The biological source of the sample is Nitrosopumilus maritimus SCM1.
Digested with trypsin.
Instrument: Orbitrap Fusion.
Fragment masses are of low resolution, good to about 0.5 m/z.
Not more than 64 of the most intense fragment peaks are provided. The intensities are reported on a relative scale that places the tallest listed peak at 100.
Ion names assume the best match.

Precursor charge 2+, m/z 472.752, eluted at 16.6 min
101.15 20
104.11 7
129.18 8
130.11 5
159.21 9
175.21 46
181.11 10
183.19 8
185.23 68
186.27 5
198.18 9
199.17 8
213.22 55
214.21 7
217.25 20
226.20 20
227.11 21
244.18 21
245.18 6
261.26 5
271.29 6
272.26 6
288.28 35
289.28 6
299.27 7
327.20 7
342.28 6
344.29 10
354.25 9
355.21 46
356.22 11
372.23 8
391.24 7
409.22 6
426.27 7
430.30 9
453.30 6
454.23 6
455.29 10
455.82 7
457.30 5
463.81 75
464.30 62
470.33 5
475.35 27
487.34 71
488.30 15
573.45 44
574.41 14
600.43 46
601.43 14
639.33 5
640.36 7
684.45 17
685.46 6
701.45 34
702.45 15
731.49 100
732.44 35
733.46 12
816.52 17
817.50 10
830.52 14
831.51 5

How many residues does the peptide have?
7 residues long.

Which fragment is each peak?
mz,ion
101.15,a1
159.21,imm W
175.21,y1
226.20,b2-H2O
227.11,b2-NH3
244.18,b2
271.29,y2-NH3
288.28,y2
344.29,a3
354.25,b3-H2O
355.21,b3-NH3
356.22,b3-NH3 isotope
372.23,b3
453.30,b4-H2O
457.30,y3-NH3
463.81,precursor-H2O^2
573.45,y4
574.41,y4 isotope
639.33,b5-H2O
640.36,b5-NH3
684.45,y5-NH3
685.46,y5-NH3 isotope
701.45,y5
702.45,y5 isotope
816.52,y6
817.50,y6 isotope

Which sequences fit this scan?
QDQVWIR - high, 99%

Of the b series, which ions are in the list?
b2 and b3.